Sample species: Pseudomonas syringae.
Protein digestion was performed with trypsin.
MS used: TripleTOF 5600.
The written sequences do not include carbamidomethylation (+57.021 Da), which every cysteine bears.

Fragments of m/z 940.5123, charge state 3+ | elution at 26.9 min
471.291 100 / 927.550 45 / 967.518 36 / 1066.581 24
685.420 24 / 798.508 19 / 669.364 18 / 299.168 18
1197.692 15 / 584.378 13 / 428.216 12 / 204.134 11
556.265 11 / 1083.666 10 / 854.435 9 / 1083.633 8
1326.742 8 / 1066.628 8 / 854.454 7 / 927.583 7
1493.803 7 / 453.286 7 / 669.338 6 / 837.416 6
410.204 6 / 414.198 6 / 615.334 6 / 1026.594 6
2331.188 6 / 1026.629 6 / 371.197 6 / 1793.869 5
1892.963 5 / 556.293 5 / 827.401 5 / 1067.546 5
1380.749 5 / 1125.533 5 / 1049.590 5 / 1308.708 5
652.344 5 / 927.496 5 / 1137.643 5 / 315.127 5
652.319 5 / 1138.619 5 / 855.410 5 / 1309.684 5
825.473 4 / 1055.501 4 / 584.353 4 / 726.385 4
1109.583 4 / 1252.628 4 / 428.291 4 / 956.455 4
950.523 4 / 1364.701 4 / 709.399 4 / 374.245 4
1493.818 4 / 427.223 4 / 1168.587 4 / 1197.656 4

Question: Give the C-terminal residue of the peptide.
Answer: Residue: lysine (K).

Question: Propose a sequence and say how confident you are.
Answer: NALEQLGQIVADQLENGVEITLPGIGK, almost certain

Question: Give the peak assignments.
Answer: 204.13 (y2) | 374.25 (y4) | 471.29 (y5) | 584.38 (y6) | 685.42 (y7) | 798.51 (y8) | 927.55 (y9) | 1026.63 (y10) | 1083.63 (y11) | 1197.69 (y12) | 1326.74 (y13) | 299.17 (b3) | 428.22 (b4) | 556.27 (b5) | 669.36 (b6) | 726.39 (b7) | 854.44 (b8) | 967.52 (b9) | 1066.58 (b10) | 1137.64 (b11) | 1252.63 (b12) | 1493.80 (b14) | 1793.87 (b17) | 1892.96 (b18) | 1066.63 (y11-NH3) | 1308.71 (y13-H2O) | 1309.68 (y13-NH3) | 410.20 (b4-H2O) | 652.32 (b6-NH3) | 837.42 (b8-NH3) | 2331.19 (b22-H2O) | 414.20 (VADQ internal)

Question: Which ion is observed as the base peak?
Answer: Peak at m/z 471.291, assigned y5: the last 5 residues (PGIGK), charge 1+.

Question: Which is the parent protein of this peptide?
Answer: Dipicolinate synthase (BW686_11295, A0A244ESI4), residues 25 to 51; the same sequence is also encoded elsewhere (other genes: 2).